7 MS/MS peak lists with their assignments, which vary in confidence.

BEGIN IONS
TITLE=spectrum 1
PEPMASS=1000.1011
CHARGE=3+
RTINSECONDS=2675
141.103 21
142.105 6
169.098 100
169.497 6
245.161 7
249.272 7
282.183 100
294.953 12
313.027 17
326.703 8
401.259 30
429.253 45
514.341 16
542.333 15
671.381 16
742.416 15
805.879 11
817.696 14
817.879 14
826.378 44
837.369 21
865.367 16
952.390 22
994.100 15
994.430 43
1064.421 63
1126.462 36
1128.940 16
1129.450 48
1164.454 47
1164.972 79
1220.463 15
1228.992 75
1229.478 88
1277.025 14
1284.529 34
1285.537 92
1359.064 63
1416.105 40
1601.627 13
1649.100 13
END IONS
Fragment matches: 865.367 -> y7+; 952.390 -> y8+; 1126.462 -> y10+; 1284.529 -> y12+; 1601.627 -> y15+; 1064.421 -> y20++; 1128.940 -> y21++; 1164.454 -> y22++; 1228.992 -> y23++; 1285.537 -> y24++; 1359.064 -> y25++; 169.098 -> b2+; 282.183 -> b3+; 429.253 -> b4+; 542.333 -> b5+; 671.381 -> b6+; 742.416 -> b7+; 1220.463 -> y23-NH3++; 1277.025 -> y24-NH3++; 141.103 -> a2+; 401.259 -> a4+; 514.341 -> a5+; 994.100 -> precursor-H2O+++; 994.430 -> precursor-NH3+++; 142.105 -> a2+ isotope
Suggested sequence: PALFLEAESNTSHSDDSASSSSEESEER
Match confidence: 90%

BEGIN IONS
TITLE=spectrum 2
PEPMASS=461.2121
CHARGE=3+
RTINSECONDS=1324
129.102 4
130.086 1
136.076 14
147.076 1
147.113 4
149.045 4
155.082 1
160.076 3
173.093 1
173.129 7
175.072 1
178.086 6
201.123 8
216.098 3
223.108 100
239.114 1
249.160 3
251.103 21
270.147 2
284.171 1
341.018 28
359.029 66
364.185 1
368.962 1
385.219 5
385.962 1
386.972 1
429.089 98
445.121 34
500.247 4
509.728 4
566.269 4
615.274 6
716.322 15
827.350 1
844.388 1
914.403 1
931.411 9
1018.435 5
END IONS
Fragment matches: 147.113 -> y1+; 284.171 -> y2+; 385.219 -> y3+; 500.247 -> y4+; 615.274 -> y5+; 716.322 -> y6+; 844.388 -> y7+; 931.411 -> y8+; 1018.435 -> y9+; 509.728 -> y9++; 566.269 -> y10++; 251.103 -> b2+; 364.185 -> b3+; 129.102 -> y1-H2O+; 130.086 -> y1-NH3+; 827.350 -> y7-NH3+; 223.108 -> a2+; 147.076 -> int. SS-CO; 173.129 -> int. IS-CO; 175.072 -> int. SS; 201.123 -> int. IS; 216.098 -> int. SQ; 239.114 -> int. TH; 136.076 -> Imm-Y
Suggested sequence: SYISSQTN[+0.9840]DTHK
Match confidence: 99%

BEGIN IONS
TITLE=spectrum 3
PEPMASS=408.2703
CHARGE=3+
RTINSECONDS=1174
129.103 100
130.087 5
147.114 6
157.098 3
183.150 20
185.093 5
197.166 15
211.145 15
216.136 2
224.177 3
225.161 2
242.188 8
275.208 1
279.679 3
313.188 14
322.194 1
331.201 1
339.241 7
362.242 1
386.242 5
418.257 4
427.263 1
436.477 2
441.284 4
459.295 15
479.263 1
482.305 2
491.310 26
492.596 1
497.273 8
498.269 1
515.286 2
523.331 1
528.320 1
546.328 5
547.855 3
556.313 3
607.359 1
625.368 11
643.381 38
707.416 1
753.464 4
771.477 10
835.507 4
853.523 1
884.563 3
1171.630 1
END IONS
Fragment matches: 147.114 -> y1+; 275.208 -> y2+; 362.242 -> y3+; 459.295 -> y4+; 546.328 -> y5+; 643.381 -> y6+; 322.194 -> y6++; 771.477 -> y7+; 386.242 -> y7++; 884.563 -> y8+; 491.310 -> y9++; 547.855 -> y10++; 242.188 -> b2+; 339.241 -> b3+; 129.103 -> y1-H2O+; 130.087 -> y1-NH3+; 441.284 -> y4-H2O+; 528.320 -> y5-H2O+; 625.368 -> y6-H2O+; 313.188 -> y6-H2O++; 753.464 -> y7-H2O+; 482.305 -> y9-H2O++; 224.177 -> b2-H2O+; 225.161 -> b2-NH3+; 157.098 -> int. PS-CO; 183.150 -> int. IP-CO; 185.093 -> int. PS; 211.145 -> int. IP; 216.136 -> int. SK; 497.273 -> int. PSPSK; 523.331 -> int. PLKPS
Suggested sequence: KIPLKPSPSKK
Match confidence: 99%

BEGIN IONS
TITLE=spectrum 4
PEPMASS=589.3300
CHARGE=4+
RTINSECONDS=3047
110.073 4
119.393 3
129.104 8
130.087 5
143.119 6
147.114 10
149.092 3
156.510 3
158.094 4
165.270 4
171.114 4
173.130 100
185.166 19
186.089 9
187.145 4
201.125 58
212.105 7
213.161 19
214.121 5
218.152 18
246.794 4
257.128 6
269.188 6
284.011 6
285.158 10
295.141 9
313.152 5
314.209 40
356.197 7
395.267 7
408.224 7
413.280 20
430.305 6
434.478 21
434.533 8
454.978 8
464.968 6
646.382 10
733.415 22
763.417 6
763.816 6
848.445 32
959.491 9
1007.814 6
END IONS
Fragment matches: 147.114 -> y1+; 218.152 -> y2+; 430.305 -> y4+; 646.382 -> y6+; 733.415 -> y7+; 848.445 -> y8+; 201.125 -> b2+; 314.209 -> b3+; 413.280 -> b4+; 129.104 -> y1-H2O+; 130.087 -> y1-NH3+; 395.267 -> b4-H2O+; 173.130 -> a2+; 143.119 -> int. AV-CO; 158.094 -> int. NA-CO; 171.114 -> int. AV; 185.166 -> int. LV-CO; 186.089 -> int. NA; 213.161 -> int. LV; 214.121 -> int. VN; 257.128 -> int. NAA; 285.158 -> int. AVN; 356.197 -> int. AVNA
Suggested sequence: SLLVIPN[+0.9840]TLAVNAAQDSTDLVAK
Match confidence: 35%
Close rivals: SLLVIPNTLAVN[+0.9840]AAQDSTDLVAK - 35%; SLLVIPNTLAVNAAQ[+0.9840]DSTDLVAK - 15%

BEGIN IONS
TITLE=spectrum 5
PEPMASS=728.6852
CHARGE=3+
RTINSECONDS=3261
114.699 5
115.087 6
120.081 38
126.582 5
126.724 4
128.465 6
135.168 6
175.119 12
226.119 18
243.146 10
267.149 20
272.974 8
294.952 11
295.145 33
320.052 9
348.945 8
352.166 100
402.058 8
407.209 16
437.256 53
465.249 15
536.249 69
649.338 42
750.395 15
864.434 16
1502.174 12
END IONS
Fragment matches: 175.119 -> y1+; 407.209 -> y3+; 536.249 -> y4+; 649.338 -> y5+; 750.395 -> y6+; 864.434 -> y7+; 295.145 -> b2+; 352.166 -> b3+; 465.249 -> b4+; 267.149 -> a2+; 437.256 -> a4+; 226.119 -> int. PQ; 120.081 -> Imm-F
Suggested sequence: FFGLPQTGDLDQNTIETMR with an M+1 precursor
Match confidence: 90%

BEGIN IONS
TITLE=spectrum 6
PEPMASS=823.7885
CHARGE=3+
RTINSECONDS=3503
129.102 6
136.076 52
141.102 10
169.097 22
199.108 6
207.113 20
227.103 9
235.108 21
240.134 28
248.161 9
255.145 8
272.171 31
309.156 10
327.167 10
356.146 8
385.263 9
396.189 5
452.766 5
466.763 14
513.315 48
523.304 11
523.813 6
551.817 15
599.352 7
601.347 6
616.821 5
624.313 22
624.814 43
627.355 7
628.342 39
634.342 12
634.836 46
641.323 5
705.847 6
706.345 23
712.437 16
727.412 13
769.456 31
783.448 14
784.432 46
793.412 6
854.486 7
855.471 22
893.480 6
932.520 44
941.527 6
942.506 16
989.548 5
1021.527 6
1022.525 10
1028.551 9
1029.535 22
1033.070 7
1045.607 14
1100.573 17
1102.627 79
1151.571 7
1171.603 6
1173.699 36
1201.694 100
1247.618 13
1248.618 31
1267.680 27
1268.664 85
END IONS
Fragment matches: 272.171 -> y2+; 513.315 -> y5+; 628.342 -> y6+; 727.412 -> y7+; 784.432 -> y8+; 855.471 -> y9+; 942.506 -> y10+; 1029.535 -> y11+; 1100.573 -> y12+; 1171.603 -> y13+; 1268.664 -> y14+; 634.836 -> y14++; 599.352 -> b5+; 712.437 -> b6+; 769.456 -> b7+; 932.520 -> b8+; 466.763 -> b8++; 1045.607 -> b9+; 523.304 -> b9++; 1102.627 -> b10+; 551.817 -> b10++; 1201.694 -> b11+; 601.347 -> b11++; 255.145 -> y2-NH3+; 1173.699 -> a11+; 141.102 -> int. PA-CO; 169.097 -> int. PA; 240.134 -> int. PAA; 327.167 -> int. PAAS; 136.076 -> Imm-Y
Suggested sequence: RSEILLGYLGVPAASSAGVN[+0.9840]GALPR
Match confidence: 99%

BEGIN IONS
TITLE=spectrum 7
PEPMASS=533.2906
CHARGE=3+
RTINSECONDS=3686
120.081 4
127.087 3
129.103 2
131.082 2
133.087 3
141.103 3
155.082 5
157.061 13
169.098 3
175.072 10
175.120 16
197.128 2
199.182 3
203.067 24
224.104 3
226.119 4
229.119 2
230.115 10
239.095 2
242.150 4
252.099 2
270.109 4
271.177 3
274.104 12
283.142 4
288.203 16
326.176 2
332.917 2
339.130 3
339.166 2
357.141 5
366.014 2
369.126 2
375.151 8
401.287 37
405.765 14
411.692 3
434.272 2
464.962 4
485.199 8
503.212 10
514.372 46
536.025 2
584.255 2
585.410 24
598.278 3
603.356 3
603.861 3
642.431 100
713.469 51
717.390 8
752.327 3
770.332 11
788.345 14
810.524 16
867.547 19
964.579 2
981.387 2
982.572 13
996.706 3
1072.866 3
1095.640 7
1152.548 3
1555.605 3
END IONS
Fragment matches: 175.120 -> y1+; 288.203 -> y2+; 401.287 -> y3+; 514.372 -> y4+; 585.410 -> y5+; 642.431 -> y6+; 713.469 -> y7+; 810.524 -> y8+; 405.765 -> y8++; 867.547 -> y9+; 434.272 -> y9++; 982.572 -> y10+; 203.067 -> b2+; 274.104 -> b3+; 375.151 -> b4+; 503.212 -> b5+; 788.345 -> b8+; 271.177 -> y2-NH3+; 603.356 -> y12-H2O++; 357.141 -> b4-H2O+; 485.199 -> b5-H2O+; 598.278 -> b6-H2O+; 770.332 -> b8-H2O+; 175.072 -> a2+; 127.087 -> int. GP-CO; 141.103 -> int. PA-CO; 155.082 -> int. GP; 169.098 -> int. PA; 226.119 -> int. GPA; 229.119 -> int. LD; 230.115 -> int. TQ; 242.150 -> int. QL; 270.109 -> int. DGP; 283.142 -> int. GPAG; 603.861 -> y12-H2O++ isotope
Suggested sequence: SN[+0.9840]ATQLDGPAGALLLR
Match confidence: 99%

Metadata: The origin of the sample is Homo sapiens. Proteolytic enzyme: trypsin. Peptides were fragmented with HCD.